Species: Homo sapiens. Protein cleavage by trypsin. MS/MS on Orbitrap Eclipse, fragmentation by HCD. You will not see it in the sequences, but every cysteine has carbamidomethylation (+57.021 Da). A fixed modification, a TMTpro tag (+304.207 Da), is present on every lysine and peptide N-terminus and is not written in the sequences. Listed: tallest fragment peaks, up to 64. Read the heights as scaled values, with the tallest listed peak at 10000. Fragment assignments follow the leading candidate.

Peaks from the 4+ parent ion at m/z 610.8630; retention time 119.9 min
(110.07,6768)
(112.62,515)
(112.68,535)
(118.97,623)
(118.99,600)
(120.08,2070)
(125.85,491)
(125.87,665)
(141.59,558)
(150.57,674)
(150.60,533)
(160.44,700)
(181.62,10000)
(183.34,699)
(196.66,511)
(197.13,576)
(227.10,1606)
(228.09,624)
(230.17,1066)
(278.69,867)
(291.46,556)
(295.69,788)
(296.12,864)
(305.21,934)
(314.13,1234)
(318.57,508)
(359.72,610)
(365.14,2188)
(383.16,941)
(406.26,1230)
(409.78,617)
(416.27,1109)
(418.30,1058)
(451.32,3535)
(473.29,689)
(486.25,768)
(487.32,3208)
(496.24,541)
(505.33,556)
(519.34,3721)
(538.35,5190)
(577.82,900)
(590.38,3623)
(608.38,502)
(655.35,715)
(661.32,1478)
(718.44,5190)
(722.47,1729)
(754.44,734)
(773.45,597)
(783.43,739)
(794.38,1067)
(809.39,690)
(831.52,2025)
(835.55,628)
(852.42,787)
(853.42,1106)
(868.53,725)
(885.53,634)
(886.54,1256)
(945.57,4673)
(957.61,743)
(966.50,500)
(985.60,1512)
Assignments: 451.32: y1, 538.35: y2, 722.47: y4, 835.55: y5, 406.26: b1, 519.34: b2, 590.38: b3, 718.44: b4, 831.52: b5, 945.57: b6, 296.12: internal PES-H2O, 314.13: internal PES, 661.32: internal PESSLF, 120.08: imm(F), 305.21: intact tag
Leading candidate: TLAQLNPESSLFIIASK (secure)
Modifications: only the fixed ones; Chemical formula: C99[13C]14H188N22[15N]4O32; Mass error: -0.2 ppm; Explained intensity: 41%; Bonds covered: 10 of 16; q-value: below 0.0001